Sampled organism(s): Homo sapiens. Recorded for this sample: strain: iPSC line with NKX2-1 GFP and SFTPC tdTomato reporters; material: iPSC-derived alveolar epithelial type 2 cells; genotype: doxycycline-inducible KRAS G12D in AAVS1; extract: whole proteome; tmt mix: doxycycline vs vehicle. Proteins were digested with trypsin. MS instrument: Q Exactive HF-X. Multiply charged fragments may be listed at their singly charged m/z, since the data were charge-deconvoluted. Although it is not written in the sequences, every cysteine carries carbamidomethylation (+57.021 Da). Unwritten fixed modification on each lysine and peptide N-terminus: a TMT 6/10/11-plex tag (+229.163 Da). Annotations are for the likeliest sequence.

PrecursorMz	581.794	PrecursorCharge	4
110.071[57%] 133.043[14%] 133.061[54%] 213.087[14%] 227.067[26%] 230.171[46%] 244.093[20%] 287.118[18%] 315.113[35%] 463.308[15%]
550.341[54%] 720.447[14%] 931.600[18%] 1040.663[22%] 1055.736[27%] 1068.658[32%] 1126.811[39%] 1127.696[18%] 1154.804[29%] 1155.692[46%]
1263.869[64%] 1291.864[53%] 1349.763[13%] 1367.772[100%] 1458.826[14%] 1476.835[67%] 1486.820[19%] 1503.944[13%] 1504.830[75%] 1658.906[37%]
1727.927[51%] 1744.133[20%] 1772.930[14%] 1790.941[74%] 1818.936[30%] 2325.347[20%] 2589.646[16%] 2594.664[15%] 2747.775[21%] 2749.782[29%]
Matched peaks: 110.071 [Imm-H], 133.043 [Imm-C(cam)], 133.061 [y1], 230.171 [tag ion], 244.093 [y2-H2O], 315.113 [int(PGC)], 931.600 [b5], 1040.663 [a6], 1068.658 [b6], 1127.696 [a7], 1155.692 [b7], 1349.763 [b9-H2O], 1367.772 [b9], 1476.835 [a10], 1486.820 [b10-H2O], 1504.830 [b10], 1658.906 [b12], 1790.941 [a13], 1818.936 [b13]
Plausible peptides:
#1 LKGSSHSPDHPGCLMEN, secure
Formula: C92[13C]8H160N26[15N]2O31S2; Calculated monoisotopic mass: 2323.1455 Da; Measured neutral mass: 2323.147 Da; Residues the ladder does not order: L1-S5, P8-D9, P11-G12, L14-E16